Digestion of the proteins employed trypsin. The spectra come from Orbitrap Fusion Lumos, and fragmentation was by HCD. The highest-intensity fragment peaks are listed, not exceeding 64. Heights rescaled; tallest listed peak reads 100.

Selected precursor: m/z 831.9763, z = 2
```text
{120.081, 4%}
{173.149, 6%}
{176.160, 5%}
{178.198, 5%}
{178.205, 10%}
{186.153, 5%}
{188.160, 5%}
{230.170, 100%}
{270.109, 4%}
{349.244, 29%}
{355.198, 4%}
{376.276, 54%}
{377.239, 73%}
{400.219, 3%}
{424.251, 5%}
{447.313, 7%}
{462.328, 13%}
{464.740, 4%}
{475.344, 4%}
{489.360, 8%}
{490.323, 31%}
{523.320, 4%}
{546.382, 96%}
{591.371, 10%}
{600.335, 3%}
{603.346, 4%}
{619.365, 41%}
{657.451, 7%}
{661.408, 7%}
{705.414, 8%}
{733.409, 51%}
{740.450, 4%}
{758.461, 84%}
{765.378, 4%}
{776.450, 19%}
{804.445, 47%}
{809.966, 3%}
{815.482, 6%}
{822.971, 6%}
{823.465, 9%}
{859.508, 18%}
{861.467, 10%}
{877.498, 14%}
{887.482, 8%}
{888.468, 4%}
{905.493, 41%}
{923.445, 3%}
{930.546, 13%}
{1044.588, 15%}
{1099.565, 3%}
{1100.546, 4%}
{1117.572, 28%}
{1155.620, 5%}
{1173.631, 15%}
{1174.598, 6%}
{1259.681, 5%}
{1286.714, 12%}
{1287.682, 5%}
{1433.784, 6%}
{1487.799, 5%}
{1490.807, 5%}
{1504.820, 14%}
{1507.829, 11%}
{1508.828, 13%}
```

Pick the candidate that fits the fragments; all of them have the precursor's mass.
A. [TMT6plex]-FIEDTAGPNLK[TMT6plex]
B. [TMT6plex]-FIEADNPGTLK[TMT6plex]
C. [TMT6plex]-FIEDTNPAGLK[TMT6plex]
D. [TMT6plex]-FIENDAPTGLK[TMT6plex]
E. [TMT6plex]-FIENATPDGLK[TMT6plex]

Candidate E: [TMT6plex]-FIENATPDGLK[TMT6plex].

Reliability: near certain, 99%
Annotation: y_1 (376.28); y_2 (489.36); y_3 (546.38); y_4 (661.41); y_5 (758.46); y_6 (859.51); y_7 (930.55); y_8 (1044.59); y_9 (1173.63); y_10 (1286.71); b_1 (377.24); b_2 (490.32); b_3 (619.37); b_4 (733.41); b_5 (804.45); b_6 (905.49); b_8 (1117.57); b_9 (1174.60); b_10 (1287.68); y_5-H2O (740.45); y_9-H2O (1155.62); b_6-H2O (887.48); b_6-NH3 (888.47); b_8-H2O (1099.57); b_8-NH3 (1100.55); a_1 (349.24); a_2 (462.33); a_3 (591.37); a_4 (705.41); a_5 (776.45); a_6 (877.50); a_10 (1259.68); prec-H2O 2+ (822.97); prec-NH3 2+ (823.47); int. PDG (270.11); F immonium (120.08); whole tag (230.17)